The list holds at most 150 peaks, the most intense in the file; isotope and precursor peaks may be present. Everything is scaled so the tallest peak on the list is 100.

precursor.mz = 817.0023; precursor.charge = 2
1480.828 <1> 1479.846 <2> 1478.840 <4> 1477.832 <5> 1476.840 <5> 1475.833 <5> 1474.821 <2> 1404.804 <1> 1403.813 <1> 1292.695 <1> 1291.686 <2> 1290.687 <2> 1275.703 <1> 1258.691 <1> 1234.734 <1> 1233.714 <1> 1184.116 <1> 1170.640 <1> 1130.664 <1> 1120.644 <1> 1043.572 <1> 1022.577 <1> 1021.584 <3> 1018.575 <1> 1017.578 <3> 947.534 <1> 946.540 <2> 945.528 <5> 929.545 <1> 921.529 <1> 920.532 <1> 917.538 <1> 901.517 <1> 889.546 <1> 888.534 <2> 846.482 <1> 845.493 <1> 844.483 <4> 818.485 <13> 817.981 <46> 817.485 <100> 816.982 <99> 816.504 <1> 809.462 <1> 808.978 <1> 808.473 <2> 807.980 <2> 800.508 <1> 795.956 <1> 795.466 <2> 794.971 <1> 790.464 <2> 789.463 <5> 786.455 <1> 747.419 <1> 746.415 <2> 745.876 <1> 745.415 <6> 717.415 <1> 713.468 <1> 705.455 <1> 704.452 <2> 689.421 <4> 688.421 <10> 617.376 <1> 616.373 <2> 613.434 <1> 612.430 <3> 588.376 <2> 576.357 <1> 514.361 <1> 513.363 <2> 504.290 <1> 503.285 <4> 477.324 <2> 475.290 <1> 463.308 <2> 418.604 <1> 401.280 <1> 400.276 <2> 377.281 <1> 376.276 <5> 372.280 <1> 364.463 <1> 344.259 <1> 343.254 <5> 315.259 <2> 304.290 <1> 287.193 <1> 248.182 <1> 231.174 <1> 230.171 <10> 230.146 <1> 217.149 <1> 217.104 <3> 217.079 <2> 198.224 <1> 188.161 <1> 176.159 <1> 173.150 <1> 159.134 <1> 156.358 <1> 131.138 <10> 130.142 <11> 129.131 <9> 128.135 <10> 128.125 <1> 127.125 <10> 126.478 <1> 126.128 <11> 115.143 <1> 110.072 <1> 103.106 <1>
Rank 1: [+229.1629]-GILVTSEGGITK[+229.1629] (99%)
PTMs: a TMT 6/10/11-plex tag on the N-terminus and a TMT 6/10/11-plex tag on K12
Calculated monoisotopic mass: 1631.9864 Da
Error: +2.3 ppm
Share of listed intensity explained: 20%
Backbone bonds with an ion: 9 of 11
Source protein: Enoyl-CoA delta isomerase 2 (Eci2, Q5XIC0)
Measured neutral mass: 1631.990 Da
Order taken from the database: G8-I10
Peak annotations: 126.128 [reporter ion], 127.125 [reporter ion], 128.125 [reporter ion], 128.135 [reporter ion], 129.131 [reporter ion], 130.142 [reporter ion], 131.138 [reporter ion], 230.171 [cleaved tag], 231.174 [cleaved tag isotope], 287.193 [b1], 372.280 [a2], 376.276 [y1], 377.281 [y1 isotope], 400.276 [b2], 401.280 [b2 isotope], 477.324 [y2], 513.363 [b3], 612.430 [b4], 613.434 [b4 isotope], 704.452 [y5], 705.455 [y5 isotope], 713.468 [b5], 800.508 [b6], 920.532 [y7], 921.529 [y7 isotope], 929.545 [b7], 1021.584 [y8], 1120.644 [y9], 1233.714 [y10]
Likely also present: [+229.1629]-LC[+57.0215]IEVTPQSK[+229.1629], 2+, precursor 816.98. Ions: 463.308 [y2], 503.285 [b2], 616.373 [b3], 688.421 [y4], 745.415 [b4], 789.463 [y5], 844.483 [b5], 888.534 [y6], 945.528 [b6], 1017.578 [y7], 1130.664 [y8], 1170.640 [b8], 1290.687 [y9]

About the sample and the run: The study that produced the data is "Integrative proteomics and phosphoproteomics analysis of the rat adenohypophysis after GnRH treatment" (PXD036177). Taxonomy: Rattus norvegicus. The sample: material: adenohypophysis; multiplexed conditions: negative control and GnRH (gonadorelin) treated. Proteolytic enzyme: trypsin. These are HCD spectra acquired on Q Exactive HF.